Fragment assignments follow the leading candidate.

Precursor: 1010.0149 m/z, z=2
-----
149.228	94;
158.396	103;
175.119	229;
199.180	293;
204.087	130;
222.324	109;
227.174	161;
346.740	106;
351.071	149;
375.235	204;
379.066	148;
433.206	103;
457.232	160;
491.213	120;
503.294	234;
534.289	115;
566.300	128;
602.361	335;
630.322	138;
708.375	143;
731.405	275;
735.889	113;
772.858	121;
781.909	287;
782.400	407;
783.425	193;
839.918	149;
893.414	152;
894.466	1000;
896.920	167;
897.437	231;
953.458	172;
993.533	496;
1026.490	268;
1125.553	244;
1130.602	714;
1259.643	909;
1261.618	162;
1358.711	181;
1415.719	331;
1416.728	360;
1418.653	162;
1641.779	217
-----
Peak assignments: 175.12 y1 +R, 375.24 y3 +SL, 503.29 y4 +Q, 602.36 y5 +V, 731.41 y6 +E, 894.47 y7 +Y, 993.53 y8 +V, 1130.60 y9 +H, 1259.64 y10 +E, 630.32 y10(2+), 1358.71 y11 +V, 1415.72 y12 +G, 708.38 y12(2+), 781.91 y13(2+) +F, 896.92 y15(2+) +DD, 953.46 y16(2+) +L, 227.17 b2 +LL, 457.23 b4 +DD, 1026.49 b9, 1125.55 b10 +V, 199.18 a2, 433.21 internal FGVE, 491.21 internal LDDF, 1416.73 y12 13C
Likeliest peptide: LLDDFGVEHVYEVQSLR
How sure: 99%
Modifications: none
Elemental formula: C91H139N23O29
Monoisotopic mass: 2018.0109 Da
Share of listed intensity explained: 72%
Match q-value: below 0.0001
Precursor neutral mass: 2018.015 Da

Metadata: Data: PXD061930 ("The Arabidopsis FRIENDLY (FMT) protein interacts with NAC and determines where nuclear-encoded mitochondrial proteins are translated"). Sample: Arabidopsis thaliana. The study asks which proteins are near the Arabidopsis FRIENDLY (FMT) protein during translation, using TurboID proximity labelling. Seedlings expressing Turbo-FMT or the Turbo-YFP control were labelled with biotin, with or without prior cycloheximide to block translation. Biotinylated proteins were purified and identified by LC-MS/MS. Recorded for this sample: material: seedlings; time: 8 days growth, 6 h biotin labelling; medium: liquid medium; extract: streptavidin-purified biotinylated proteins, on-bead trypsin digest. Protein digestion was performed with trypsin. Instrument used: Q Exactive Plus.